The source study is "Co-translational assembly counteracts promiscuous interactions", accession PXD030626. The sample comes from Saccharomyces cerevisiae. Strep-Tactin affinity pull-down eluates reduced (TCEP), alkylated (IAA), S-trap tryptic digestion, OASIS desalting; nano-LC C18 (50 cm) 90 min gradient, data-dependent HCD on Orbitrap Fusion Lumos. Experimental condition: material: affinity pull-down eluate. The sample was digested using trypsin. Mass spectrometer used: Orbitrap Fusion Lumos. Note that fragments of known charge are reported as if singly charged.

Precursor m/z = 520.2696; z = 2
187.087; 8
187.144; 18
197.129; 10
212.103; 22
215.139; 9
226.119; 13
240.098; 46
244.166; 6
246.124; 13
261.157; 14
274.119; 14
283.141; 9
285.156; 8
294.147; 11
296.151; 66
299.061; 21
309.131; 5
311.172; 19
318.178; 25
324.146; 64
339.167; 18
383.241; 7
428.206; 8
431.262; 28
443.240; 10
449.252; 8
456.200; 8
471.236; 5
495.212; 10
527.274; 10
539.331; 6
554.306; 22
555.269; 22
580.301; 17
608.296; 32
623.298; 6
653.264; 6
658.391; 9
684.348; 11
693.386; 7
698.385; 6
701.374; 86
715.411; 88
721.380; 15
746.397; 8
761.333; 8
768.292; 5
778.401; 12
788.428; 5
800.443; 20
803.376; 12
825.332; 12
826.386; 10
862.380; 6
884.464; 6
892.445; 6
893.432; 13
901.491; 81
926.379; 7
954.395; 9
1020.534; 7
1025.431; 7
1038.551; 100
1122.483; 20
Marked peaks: y3 383.241 | y5 554.306 | y6 701.374 | y7 800.443 | y8++ 449.252 | b2 240.098 | b3 339.167 | b8 893.432 | y6-NH3 684.348 | a2 212.103 | a3 311.172 | int. GNH 309.131 | int. FGNH 456.200
Assignment: (fo)-NPVFGNHVK, 80%